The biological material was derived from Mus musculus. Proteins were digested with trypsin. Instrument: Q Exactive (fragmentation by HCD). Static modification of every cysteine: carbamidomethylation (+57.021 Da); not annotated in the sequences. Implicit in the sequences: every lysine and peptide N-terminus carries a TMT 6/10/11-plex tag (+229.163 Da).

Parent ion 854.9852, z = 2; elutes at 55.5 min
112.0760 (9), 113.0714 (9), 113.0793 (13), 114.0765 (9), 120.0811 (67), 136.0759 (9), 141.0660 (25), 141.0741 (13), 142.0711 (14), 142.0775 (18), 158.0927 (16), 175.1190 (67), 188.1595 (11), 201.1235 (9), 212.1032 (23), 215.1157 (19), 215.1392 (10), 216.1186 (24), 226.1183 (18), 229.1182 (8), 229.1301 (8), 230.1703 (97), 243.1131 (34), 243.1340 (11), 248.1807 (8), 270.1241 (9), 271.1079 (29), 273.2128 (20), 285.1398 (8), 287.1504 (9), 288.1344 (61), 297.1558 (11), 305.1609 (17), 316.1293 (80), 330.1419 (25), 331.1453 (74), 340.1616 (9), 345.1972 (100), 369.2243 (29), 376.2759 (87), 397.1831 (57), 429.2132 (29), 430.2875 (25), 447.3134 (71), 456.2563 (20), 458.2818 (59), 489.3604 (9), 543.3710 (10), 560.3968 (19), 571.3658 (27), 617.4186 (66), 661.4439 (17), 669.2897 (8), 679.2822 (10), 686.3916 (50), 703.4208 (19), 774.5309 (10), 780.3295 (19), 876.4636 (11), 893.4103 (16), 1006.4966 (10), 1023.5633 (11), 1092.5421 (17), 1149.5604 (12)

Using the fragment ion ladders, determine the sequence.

Precursor m/z = 854.9852, charge = 2+, neutral mass = 1707.956 Da.

Series: y; read from: C-terminus; start: water plus a proton (19.018):
y1 376.2759: +357.2581 = K(+229.16)
y2 447.3134: +71.0375 = A
y3 560.3968: +113.0834 = L/I
y4 617.4186: +57.0218 = G
y ion 1023.5633: +406.1447 = an unresolved gap
From the final y ion to the full peptide (MH+): 685.40 = an unresolved gap

b series, N-terminal residue first, counted from a proton (1.007):
b1 345.1972: +344.1899 = D with the terminal +229.16
b2 458.2818: +113.0846 = L/I
b3 571.3658: +113.0840 = L/I
b4 686.3916: +115.0258 = D
b5 876.4636: +190.0720 = W(+3.99)
b7 1092.5421: +216.0785 = a gap that could be D + T, or E + S
b8 1149.5604: +57.0183 = G
Subtract the last b ion from the whole peptide (MH+, less water): 541.39 = an unresolved gap

The steps fix DLLDW(+3.99)<216.0785>GLAK, where a mass stands for residues that they leave open. Read L as L or I.

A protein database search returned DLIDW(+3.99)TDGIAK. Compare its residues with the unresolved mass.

216.0785: TD, 216.075 by calculation
Total: 1707.945 Da calculated, 1707.956 Da from the precursor.

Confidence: 90%
Ion assignments: 345.1972 is b1; 230.1703 is intact tag; 376.2759 is y1; 447.3134 is y2; 617.4186 is y4; 458.2818 is b2; 686.3916 is b4; 571.3658 is b3; 430.2875 is a2; 560.3968 is y3; 1092.5421 is b7; 1149.5604 is b8; 876.4636 is b5; 1023.5633 is y7; 543.3710 is a3